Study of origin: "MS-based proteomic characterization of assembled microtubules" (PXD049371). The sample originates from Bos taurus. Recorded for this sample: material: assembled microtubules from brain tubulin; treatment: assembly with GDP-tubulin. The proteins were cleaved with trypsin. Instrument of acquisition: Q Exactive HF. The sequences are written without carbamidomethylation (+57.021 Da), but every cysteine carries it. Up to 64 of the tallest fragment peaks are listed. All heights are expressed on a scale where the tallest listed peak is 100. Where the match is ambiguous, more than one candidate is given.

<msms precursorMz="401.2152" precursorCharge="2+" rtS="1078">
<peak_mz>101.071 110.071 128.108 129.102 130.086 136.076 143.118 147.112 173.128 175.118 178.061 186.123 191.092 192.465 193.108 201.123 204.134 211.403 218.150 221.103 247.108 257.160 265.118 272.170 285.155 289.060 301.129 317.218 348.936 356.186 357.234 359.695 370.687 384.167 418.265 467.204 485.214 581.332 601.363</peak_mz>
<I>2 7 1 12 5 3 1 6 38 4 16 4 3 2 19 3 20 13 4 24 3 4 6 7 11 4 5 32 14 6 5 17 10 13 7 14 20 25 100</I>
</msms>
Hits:
#1 (+26)-GHYTIGK (90%)
Calculated mass: 800.4181 Da; Error: -2.8 ppm; Cleavages seen: 6 of 6; Order not shown by the fragments: none
Annotation: 317.218 -> y3; 581.332 -> y5; 221.103 -> b2; 204.134 -> y2; 485.214 -> b4; 193.108 -> a2; 359.695 -> y6++; 467.204 -> b4-H2O; 384.167 -> b3; 129.102 -> y1-H2O; 418.265 -> y4; 110.071 -> immonium H; 147.112 -> y1; 265.118 -> int(YT); 301.129 -> int(HY); 130.086 -> y1-NH3; 186.123 -> y2-H2O; 201.123 -> y4-NH3++; 247.108 -> int(YT-H2O); 136.076 -> immonium Y